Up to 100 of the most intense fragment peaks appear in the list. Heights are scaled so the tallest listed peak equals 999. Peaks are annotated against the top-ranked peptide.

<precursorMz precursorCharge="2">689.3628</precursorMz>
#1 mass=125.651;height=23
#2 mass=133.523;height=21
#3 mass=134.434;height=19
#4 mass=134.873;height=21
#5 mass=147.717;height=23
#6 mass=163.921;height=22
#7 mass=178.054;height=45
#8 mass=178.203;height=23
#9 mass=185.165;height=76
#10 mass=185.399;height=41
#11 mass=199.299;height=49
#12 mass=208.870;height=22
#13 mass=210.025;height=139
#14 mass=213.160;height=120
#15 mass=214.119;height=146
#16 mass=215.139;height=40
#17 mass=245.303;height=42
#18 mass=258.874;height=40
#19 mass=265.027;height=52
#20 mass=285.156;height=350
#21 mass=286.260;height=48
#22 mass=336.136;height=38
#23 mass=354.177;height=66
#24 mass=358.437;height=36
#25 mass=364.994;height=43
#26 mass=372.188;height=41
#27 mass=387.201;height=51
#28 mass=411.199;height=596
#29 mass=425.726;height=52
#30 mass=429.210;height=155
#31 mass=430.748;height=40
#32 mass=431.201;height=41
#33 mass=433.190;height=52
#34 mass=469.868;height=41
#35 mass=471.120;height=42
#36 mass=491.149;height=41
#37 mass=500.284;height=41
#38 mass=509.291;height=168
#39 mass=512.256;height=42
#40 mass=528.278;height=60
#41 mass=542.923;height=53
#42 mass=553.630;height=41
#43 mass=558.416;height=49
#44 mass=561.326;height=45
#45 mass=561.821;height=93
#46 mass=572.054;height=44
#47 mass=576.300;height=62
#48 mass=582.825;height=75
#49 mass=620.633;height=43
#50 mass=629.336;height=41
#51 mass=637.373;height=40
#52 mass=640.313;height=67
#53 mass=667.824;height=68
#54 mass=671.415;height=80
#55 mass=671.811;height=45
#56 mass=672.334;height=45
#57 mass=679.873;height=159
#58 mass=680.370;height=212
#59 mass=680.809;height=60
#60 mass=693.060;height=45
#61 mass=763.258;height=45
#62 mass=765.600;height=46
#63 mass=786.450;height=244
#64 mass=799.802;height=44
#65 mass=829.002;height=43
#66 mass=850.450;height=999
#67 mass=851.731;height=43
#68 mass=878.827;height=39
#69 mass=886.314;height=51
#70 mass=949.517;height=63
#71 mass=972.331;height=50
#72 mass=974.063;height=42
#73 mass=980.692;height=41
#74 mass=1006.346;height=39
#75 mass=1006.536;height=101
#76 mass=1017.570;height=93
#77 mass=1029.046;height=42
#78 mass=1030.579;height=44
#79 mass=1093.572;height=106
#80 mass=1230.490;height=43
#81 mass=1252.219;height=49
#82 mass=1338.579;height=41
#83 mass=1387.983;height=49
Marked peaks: y8 850.450; b5-H2O 411.199; b3 285.156; y8-CH4SO 786.450; b5 429.210; b2 214.119; y11 1093.572; y10 1006.536; y6 640.313; b4-H2O 354.177; y9 949.517; b6 528.278; y8++ 425.726; y4 512.256; b4 372.188; a6 500.284
Best hit: [+43.0058]-GLASGVPIGAFM[+15.9949]AK
Confidence in the match: 90%
Formula: C61H100N16O18S | Bond coverage: 7 of 13 | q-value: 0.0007 | From protein: Acetylornithine aminotransferase (argD, A0A916P5C2) | Protein's organism: Dehalococcoides mccartyi | Order not shown by the fragments: G1-L2, P7-I8, G9-A10, F11-K14

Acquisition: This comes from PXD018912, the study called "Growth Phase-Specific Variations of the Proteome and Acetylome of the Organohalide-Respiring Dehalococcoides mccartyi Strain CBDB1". The analysed material came from Dehalococcoides mccartyi CBDB1. Protease for the digest: trypsin.